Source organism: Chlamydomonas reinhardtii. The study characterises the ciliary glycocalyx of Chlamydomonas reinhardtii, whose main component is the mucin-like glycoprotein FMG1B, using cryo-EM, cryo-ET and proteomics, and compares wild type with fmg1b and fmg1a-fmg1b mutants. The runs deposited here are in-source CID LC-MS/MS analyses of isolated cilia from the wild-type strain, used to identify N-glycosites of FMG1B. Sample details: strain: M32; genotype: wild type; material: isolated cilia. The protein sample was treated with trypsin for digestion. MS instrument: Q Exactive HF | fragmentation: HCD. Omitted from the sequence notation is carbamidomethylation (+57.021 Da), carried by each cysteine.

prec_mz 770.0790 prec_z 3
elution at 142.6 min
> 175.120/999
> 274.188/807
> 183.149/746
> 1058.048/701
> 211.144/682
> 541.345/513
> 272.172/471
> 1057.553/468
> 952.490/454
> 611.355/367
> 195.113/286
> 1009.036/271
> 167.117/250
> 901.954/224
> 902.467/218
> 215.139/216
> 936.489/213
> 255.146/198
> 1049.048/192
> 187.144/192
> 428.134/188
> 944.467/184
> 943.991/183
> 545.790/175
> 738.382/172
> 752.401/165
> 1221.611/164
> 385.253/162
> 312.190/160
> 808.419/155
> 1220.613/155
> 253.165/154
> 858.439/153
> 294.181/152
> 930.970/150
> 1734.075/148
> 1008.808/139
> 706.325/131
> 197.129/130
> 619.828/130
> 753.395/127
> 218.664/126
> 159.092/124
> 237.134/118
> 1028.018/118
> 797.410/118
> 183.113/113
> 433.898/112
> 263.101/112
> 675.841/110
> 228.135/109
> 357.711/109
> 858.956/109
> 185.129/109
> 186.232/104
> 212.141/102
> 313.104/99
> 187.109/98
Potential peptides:
- PPPLTSTYTIFHGERPELPR (99%)
Molecular formula: C106H162N28O30
Monoisotopic mass: 2307.2012 Da
Matched intensity: 47%
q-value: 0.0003
Observed mass: 2307.215 Da
Specificity: one end was not made by the enzyme
Order not shown by the fragments: T7-F11, H12-R15, P16-E17
Ion assignments:
167.117 → a2
175.120 → y1
195.113 → b2
255.146 → y2-NH3
272.172 → y2
294.181 → internal-PLT-H2O
312.190 → internal-PLT
385.253 → y3
545.790 → y9^2
611.355 → y5
858.439 → y14^2
901.954 → y15^2
936.489 → y8-NH3
943.991 → y16-NH3^2
952.490 → y16^2
1009.036 → y17^2
1049.048 → y18-NH3^2
1057.553 → y18^2
1058.048 → y18^2 M+1
1220.613 → y10-NH3
1221.611 → y10-NH3 M+1